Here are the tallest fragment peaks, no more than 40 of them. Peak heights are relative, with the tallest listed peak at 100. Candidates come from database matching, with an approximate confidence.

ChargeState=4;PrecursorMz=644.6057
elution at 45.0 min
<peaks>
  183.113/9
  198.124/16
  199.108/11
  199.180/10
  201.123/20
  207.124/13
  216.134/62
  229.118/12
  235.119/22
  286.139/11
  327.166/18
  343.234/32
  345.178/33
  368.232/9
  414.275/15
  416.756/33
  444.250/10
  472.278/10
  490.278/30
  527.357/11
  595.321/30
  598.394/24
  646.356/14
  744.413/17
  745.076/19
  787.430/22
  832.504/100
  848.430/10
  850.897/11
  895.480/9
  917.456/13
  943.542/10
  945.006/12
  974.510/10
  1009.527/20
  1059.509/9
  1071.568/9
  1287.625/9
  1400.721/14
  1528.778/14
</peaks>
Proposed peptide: SKEVINRPFTNESLQPHALAPVK
ID confidence: high
Could also be: none close
Share of listed intensity explained: 71%
Bonds covered: 9 of 22
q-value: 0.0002
Protein match: Kinesin-like protein KIF22 (Kif22, Q3V300)
Location: 360-382
Stretches of unproven order: S1-K2, I5-Q15, P21-K23
Peak identities:
y3 +PVK 343.234
y4 +A 414.275
y5 +L 527.357
y6 +A 598.394
y7++ +H 368.232
y8 +P 832.504
y8++ 416.756
y20+++ 744.413
y21+++ +E 787.430
b2 +SK 216.134
b3 +E 345.178
b4 +V 444.250
y9-NH3 943.542
y9-NH3++ 472.278
b2-H2O 198.124
b2-NH3 199.108
b3-H2O 327.166
int SL-H2O 183.113
int SL 201.123
int PH-CO 207.124
int EV 229.118
int PH 235.119
int PHALA 490.278

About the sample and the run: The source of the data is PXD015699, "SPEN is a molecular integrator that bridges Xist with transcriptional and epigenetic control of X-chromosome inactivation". The material is from Mus musculus. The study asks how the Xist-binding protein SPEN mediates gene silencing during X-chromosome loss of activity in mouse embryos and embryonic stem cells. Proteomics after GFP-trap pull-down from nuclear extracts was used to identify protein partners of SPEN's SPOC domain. Proteins were digested with trypsin. The peptide ions were fragmented by HCD; the mass spectrometer was Q Exactive HF-X.